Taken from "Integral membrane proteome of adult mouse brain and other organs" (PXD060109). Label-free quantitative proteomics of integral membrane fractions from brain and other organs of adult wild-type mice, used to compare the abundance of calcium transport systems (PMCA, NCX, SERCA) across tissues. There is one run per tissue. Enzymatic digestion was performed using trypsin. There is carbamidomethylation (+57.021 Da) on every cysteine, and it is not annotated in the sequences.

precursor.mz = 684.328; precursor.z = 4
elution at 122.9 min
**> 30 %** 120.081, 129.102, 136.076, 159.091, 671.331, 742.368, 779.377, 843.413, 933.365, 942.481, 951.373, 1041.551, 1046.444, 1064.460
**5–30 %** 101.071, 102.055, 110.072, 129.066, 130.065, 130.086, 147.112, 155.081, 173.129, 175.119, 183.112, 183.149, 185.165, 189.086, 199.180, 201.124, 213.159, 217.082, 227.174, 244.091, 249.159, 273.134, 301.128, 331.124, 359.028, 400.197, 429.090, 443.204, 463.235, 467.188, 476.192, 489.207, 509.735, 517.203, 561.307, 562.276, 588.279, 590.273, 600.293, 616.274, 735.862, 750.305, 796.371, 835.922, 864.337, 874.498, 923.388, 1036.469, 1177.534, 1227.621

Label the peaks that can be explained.
  102.055 E immonium
  110.072 H immonium
  120.081 F immonium
  129.102 y1-H2O+
  130.086 y1-NH3+
  147.112 y1+
  159.091 W immonium
  173.129 internal-SL-CO
  183.112 internal-SL-H2O
  189.086 internal-SE-CO
  199.180 internal-LI-CO
  201.124 internal-SL
  217.082 internal-SE
  227.174 internal-LI
  244.091 internal-EN
  273.134 internal-NW-CO
  301.128 internal-NW
  331.124 internal-SEN
  400.197 internal-NWV
  443.204 b4+
  463.235 y4+
  467.188 b9-H2O++
  476.192 b9++
  517.203 internal-SENW
  562.276 a5+
  590.273 b5+
  600.293 y5+
  671.331 y6+
  735.862 y13++
  742.368 y7+
  750.305 b6+
  779.377 y14++
  835.922 y15++
  843.413 y8+
  864.337 b8+
  923.388 a9+
  933.365 b9-H2O+
  942.481 y9+
  951.373 b9+
  1036.469 a10+
  1041.551 y10+
  1046.444 b10-H2O+
  1064.460 b10+
  1177.534 b11+
  1227.621 y11+

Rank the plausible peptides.
TGFHFCGGSLISENWVVTAAHCGVK
Est. probability: 0.99
Alternative assignments: n/a

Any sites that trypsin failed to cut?
Zero.

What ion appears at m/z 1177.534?
Ion: b11+. m/z: 1177.534. Corresponds to the first 11 residues (TGFHFCGGSLI), charge 1+.

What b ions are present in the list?
b4, b5, b6, b8, b9, b10 and b11.

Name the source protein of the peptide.
Chymotrypsinogen B (Ctrb1, Q9CR35), residues 55 to 79.